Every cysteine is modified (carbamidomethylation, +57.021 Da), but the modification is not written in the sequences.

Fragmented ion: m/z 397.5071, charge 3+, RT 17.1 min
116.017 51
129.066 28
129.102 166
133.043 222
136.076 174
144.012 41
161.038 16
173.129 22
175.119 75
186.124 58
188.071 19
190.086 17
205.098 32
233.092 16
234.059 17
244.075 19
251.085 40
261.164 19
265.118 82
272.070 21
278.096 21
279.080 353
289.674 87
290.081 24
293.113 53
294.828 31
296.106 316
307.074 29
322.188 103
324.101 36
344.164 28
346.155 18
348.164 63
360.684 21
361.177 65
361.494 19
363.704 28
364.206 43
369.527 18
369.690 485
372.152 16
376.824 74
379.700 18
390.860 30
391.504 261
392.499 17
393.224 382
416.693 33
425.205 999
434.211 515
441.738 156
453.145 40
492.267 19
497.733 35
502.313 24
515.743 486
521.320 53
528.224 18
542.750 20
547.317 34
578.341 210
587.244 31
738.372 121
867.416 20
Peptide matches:
  CYECGKAFR: 0.99
Modifications: only the fixed ones; Elemental formula: C50H75N15O15S2; Explained intensity: 75%; Bond coverage: 8 of 8; Observed mass: 1189.499 Da; Order not shown by the fragments: none
Peak labels:
* 133.043 = a1
* 136.076 = immonium Y
* 175.119 = y1
* 186.124 = int. GK
* 261.164 = y4(2+)
* 265.118 = int. YE-CO
* 272.070 = int. EC-H2O
* 289.674 = y5(2+)
* 290.081 = int. EC
* 293.113 = int. YE
* 296.106 = a2
* 322.188 = y2
* 324.101 = b2
* 344.164 = y8(3+)
* 346.155 = int. CGK
* 361.177 = y6-NH3(2+)
* 369.690 = y6(2+)
* 391.504 = p-H2O(3+)
* 393.224 = y3
* 425.205 = y7-H2O(2+)
* 434.211 = y7(2+)
* 453.145 = b3
* 515.743 = y8(2+)
* 521.320 = y4
* 578.341 = y5
* 738.372 = y6
* 867.416 = y7

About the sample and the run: Sample details: run type: standard. Fragmentation type: HCD. No biological sample was used; the peptides were synthesised.